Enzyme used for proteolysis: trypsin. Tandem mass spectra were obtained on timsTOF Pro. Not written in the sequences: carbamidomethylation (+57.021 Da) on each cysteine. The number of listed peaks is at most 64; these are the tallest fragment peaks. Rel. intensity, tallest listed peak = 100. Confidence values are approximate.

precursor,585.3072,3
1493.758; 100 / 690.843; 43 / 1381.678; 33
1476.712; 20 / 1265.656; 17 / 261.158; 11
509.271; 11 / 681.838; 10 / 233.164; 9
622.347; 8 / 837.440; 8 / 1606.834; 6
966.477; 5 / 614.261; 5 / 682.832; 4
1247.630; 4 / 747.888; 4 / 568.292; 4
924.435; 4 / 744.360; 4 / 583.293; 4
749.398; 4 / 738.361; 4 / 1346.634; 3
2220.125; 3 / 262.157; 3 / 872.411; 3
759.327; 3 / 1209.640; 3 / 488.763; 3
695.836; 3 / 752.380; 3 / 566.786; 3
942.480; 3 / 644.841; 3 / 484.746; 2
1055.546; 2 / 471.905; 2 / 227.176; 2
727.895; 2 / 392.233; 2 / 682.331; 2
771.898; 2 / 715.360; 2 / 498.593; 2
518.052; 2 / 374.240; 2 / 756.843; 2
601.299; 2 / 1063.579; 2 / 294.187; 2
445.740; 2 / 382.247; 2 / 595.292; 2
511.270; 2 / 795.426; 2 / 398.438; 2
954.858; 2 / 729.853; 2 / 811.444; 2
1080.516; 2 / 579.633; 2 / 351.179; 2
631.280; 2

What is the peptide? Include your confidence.
1. FLIN(+0.98)GKNESQLSQFK (0.99)

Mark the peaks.
- 294.187: y2+
- 509.271: y4+
- 622.347: y5+
- 837.440: y7+
- 966.477: y8+
- 1080.516: y9+
- 1265.656: y11+
- 690.843: y12++
- 1493.758: y13+
- 1606.834: y14+
- 261.158: b2+
- 374.240: b3+
- 566.786: b10++
- 1247.630: y11-H2O+
- 681.838: y12-H2O++
- 682.331: y12-NH3++
- 1476.712: y13-NH3+
- 738.361: y13-H2O++
- 795.426: y14-NH3++
- 233.164: a2+
- 579.633: precursor-NH3+++
- 227.176: int. LI

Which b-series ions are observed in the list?
b2, b3 and b10.